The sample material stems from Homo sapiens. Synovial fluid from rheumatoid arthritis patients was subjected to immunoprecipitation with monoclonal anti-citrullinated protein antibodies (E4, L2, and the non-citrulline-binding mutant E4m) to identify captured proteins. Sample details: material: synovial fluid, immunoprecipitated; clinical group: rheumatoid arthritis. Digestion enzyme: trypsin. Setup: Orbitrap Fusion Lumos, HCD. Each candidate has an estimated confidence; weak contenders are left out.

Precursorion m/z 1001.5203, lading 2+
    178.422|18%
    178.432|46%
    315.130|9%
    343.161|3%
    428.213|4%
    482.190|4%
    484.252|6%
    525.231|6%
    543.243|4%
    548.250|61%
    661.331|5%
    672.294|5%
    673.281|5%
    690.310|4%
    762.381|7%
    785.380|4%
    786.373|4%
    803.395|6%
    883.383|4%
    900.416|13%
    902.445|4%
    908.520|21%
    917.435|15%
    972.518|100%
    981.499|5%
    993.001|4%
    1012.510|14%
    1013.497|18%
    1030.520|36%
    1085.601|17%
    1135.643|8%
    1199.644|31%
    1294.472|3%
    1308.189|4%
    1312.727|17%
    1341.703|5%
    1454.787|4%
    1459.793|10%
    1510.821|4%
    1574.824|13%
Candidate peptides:
1. EANLDFLNIPLTIPEM[Oxidation]R [confident, 98%]
Formula: C89H144N22O28S | Bond coverage: 10 of 16 | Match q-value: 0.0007 | Source protein: Apolipoprotein B-100 (APOB, P04114) | Observed mass: 2001.026 Da | Peptide ends: one end was not made by the enzyme | Residues whose order the peaks leave open: E1-N3, P10-L11, P14-R17
Explained peaks:
    178.422|18% [none]
    178.432|46% [none]
    315.130|9% [b3]
    343.161|3% [internal NLD]
    428.213|4% [b4]
    482.190|4% [none]
    484.252|6% [y4-CH4SO]
    525.231|6% [b5-H2O]
    543.243|4% [b5]
    548.250|61% [y4]
    661.331|5% [y5]
    672.294|5% [b6-H2O]
    673.281|5% [b6-NH3]
    690.310|4% [b6]
    762.381|7% [y6]
    785.380|4% [b7-H2O]
    786.373|4% [b7-NH3]
    803.395|6% [b7]
    883.383|4% [none]
    900.416|13% [b8-NH3]
    902.445|4% [none]
    908.520|21% [y8-CH4SO]
    917.435|15% [b8]
    972.518|100% [y8]
    981.499|5% [none]
    993.001|4% [p-NH3^2+]
    1012.510|14% [b9-H2O]
    1013.497|18% [b9-NH3]
    1030.520|36% [b9]
    1085.601|17% [y9]
    1135.643|8% [y10-CH4SO]
    1199.644|31% [y10]
    1294.472|3% [none]
    1308.189|4% [none]
    1312.727|17% [y11]
    1341.703|5% [b12]
    1454.787|4% [b13]
    1459.793|10% [y12]
    1510.821|4% [y13-CH4SO]
    1574.824|13% [y13]